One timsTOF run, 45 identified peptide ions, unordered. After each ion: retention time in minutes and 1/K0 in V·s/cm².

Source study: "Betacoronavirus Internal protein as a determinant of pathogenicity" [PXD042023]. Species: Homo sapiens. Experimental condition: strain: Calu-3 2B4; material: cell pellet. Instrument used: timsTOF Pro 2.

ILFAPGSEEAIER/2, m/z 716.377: 37.7 min, 1/K0 1.005
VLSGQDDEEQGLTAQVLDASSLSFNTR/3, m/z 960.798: 48.1 min, 1/K0 1.185
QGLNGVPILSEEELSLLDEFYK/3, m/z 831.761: 57.0 min, 1/K0 1.014
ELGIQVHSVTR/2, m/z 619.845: 23.7 min, 1/K0 0.942
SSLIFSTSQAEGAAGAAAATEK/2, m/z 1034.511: 37.4 min, 1/K0 1.206
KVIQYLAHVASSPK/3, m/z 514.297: 24.3 min, 1/K0 0.832
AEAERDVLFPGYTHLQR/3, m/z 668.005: 31.9 min, 1/K0 0.920
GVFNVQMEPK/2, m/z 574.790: 32.5 min, 1/K0 0.938
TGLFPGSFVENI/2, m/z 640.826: 53.2 min, 1/K0 0.936
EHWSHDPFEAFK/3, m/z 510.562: 31.9 min, 1/K0 0.809
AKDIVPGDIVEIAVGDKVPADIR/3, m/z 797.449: 44.9 min, 1/K0 1.063
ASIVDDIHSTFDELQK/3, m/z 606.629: 45.3 min, 1/K0 0.815
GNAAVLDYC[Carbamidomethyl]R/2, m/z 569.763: 23.0 min, 1/K0 0.867
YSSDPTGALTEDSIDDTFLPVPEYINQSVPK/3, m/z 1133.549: 52.7 min, 1/K0 1.120
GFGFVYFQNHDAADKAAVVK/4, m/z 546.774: 37.0 min, 1/K0 0.854
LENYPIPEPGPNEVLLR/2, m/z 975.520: 44.2 min, 1/K0 1.162
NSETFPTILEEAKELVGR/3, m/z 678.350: 50.3 min, 1/K0 0.857
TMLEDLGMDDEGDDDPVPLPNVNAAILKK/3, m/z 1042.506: 49.8 min, 1/K0 1.071
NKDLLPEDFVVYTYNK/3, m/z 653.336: 42.8 min, 1/K0 0.943
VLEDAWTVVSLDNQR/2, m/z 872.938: 44.6 min, 1/K0 1.116
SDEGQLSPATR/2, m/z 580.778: 14.7 min, 1/K0 0.871
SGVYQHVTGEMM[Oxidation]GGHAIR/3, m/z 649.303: 22.4 min, 1/K0 0.913
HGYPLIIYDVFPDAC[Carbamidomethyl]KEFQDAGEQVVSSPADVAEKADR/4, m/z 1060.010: 50.1 min, 1/K0 1.145
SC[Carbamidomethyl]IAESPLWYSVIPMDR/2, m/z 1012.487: 51.0 min, 1/K0 1.174
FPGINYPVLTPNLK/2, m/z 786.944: 46.6 min, 1/K0 1.041
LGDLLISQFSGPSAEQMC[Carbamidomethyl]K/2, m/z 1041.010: 45.3 min, 1/K0 1.201
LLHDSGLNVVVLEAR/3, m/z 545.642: 38.9 min, 1/K0 0.805
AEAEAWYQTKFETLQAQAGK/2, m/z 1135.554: 37.9 min, 1/K0 1.281
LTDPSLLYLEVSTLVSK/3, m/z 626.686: 54.7 min, 1/K0 0.930
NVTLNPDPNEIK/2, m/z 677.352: 29.4 min, 1/K0 0.955
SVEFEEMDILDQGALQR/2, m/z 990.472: 47.2 min, 1/K0 1.159
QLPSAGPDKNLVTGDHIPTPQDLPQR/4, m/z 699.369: 36.8 min, 1/K0 0.939
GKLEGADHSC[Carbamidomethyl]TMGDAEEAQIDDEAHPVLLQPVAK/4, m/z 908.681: 35.8 min, 1/K0 1.030
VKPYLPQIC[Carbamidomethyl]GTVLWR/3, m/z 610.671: 43.6 min, 1/K0 0.868
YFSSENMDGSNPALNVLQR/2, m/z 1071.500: 41.4 min, 1/K0 1.189
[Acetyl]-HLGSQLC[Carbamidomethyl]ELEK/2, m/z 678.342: 26.1 min, 1/K0 0.954
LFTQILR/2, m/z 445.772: 36.1 min, 1/K0 0.799
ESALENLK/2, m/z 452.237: 43.5 min, 1/K0 0.785
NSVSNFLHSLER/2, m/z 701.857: 38.5 min, 1/K0 1.047
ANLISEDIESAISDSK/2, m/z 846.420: 44.5 min, 1/K0 1.074
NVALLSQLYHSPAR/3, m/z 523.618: 37.2 min, 1/K0 0.770
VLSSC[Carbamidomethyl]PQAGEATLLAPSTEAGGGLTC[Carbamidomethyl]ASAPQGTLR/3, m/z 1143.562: 42.2 min, 1/K0 1.286
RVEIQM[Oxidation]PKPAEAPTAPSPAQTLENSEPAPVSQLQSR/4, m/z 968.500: 37.2 min, 1/K0 0.959
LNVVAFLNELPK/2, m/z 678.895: 52.5 min, 1/K0 0.981
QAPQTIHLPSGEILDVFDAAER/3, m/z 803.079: 48.8 min, 1/K0 0.967